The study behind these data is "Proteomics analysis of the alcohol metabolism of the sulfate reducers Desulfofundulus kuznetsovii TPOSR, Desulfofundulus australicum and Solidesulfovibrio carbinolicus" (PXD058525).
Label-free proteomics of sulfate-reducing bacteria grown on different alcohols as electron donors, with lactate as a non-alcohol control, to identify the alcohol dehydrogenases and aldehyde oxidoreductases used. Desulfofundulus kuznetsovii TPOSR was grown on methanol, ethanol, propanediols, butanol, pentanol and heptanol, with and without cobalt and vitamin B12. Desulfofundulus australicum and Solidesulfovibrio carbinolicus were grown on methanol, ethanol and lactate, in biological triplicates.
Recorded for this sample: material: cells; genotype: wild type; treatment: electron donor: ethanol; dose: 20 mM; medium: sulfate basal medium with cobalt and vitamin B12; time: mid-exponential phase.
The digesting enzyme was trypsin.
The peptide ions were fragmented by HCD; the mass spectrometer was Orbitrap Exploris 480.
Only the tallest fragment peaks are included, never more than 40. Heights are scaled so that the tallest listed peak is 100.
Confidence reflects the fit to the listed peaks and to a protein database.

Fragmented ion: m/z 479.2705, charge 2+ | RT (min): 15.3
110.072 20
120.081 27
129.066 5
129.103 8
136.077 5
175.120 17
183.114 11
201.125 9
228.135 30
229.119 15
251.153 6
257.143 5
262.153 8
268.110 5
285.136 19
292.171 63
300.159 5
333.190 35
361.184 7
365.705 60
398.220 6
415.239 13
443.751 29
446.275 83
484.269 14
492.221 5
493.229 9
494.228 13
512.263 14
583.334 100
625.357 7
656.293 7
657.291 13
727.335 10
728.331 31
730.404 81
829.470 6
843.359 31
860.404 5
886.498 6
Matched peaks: y1 +R (175.120) | y2 +S (262.153) | y3 +A (333.190) | y4 +L (446.275) | y5 +H (583.334) | y5^2 (292.171) | y6 +F (730.404) | y6^2 (365.705) | y7 +V (829.470) | y7^2 (415.239) | y8 +G (886.498) | y8^2 (443.751) | b2 +AG (129.066) | b3 +V (228.135) | b5 +FH (512.263) | a5 (484.269) | int. HL (251.153) | int. FH-CO (257.143) | int. FH (285.136) | int. FHL (398.220) | Imm-H (110.072) | Imm-F (120.081)
Candidate: AGVFHLASR (99%)
Elemental formula: C43H68N14O11
Theoretical neutral mass: 956.5192 Da
Mass error: +7.6 ppm
Bond coverage: 8 of 8
Source protein: Rossmann fold nucleotide-binding protein (C3Y92_14410, A0A4P6HMD9)